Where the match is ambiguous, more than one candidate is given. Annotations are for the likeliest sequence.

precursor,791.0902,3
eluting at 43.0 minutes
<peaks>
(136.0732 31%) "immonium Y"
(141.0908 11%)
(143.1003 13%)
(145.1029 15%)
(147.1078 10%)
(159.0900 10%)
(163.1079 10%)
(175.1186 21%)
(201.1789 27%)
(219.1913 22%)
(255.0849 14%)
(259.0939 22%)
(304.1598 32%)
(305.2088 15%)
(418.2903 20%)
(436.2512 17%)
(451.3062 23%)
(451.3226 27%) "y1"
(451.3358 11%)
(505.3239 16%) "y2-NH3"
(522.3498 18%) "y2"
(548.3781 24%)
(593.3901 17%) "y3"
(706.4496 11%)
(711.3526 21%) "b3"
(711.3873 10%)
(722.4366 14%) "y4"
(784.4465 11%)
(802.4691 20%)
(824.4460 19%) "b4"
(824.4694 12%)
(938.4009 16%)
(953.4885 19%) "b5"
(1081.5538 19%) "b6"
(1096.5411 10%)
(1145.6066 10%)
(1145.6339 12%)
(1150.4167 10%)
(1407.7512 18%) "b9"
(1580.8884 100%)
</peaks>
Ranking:
  (itraq8)-ENYIEQLNVELEAAK(itraq8) (confidence 99%)
PTMs: an iTRAQ 8-plex tag on the N-terminus and an iTRAQ 8-plex tag on K15
Chemical formula: C91[13C]14H171N25[15N]2O34
Mass error: -17.0 ppm
Bond coverage: 9 of 14
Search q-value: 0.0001
Residues the ladder does not order: E1-Y3, L7-V9, E10-L11

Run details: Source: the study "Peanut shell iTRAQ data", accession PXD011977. Organism(s): Arachis hypogaea. Conditions of this sample: run type: fraction series; material: shell; extract: high-pH reversed-phase peptide fraction; itraq channels: mixed treatment conditions. Protease used: trypsin. Run on TripleTOF 5600.